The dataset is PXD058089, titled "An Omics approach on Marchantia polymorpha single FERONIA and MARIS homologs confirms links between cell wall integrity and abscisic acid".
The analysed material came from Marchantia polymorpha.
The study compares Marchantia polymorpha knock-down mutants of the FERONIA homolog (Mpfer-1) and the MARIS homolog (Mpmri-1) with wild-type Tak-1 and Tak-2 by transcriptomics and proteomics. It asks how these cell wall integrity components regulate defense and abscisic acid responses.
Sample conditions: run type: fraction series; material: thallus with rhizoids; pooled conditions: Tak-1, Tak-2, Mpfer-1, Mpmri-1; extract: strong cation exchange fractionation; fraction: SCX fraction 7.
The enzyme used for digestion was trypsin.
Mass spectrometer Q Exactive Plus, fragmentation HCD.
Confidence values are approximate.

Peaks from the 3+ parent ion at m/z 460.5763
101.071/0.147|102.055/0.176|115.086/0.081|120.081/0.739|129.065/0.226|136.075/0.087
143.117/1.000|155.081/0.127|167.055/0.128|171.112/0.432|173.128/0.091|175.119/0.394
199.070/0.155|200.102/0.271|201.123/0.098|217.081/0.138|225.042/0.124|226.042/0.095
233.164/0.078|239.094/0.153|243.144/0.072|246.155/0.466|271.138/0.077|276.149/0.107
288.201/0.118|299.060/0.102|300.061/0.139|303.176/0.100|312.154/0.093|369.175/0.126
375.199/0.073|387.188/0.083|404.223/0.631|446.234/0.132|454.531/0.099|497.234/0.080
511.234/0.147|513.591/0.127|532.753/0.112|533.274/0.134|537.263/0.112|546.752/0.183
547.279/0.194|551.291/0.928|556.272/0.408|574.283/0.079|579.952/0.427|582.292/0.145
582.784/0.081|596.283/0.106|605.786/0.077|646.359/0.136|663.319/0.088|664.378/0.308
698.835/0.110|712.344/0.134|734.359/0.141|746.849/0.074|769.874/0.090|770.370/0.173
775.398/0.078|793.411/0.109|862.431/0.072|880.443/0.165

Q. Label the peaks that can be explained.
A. 175.119 [y1], 303.176 [y2], 404.223 [y3], 551.291 [y4], 276.149 [y4^2], 664.378 [y5], 793.411 [y6], 880.443 [y7], 171.112 [b2], 387.188 [b4], 533.274 [y4-H2O], 646.359 [y5-H2O], 775.398 [y6-H2O], 862.431 [y7-H2O], 369.175 [b4-H2O], 143.117 [a2], 173.128 [int. SL-CO], 199.070 [int. ES-H2O], 201.123 [int. SL], 217.081 [int. ES], 101.071 [Q immonium], 102.055 [E immonium], 120.081 [F immonium]

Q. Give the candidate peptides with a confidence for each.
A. AVESLSELFTQR
Match probability: 0.99

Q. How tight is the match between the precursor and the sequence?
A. The m/z should be 460.5770 in theory, so the error is -1.6 ppm.

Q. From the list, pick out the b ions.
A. b2 and b4.

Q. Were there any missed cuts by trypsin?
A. It has none.

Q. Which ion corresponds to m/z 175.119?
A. The signal at m/z 175.119 is annotated y1: the last residue (R), charge 1+.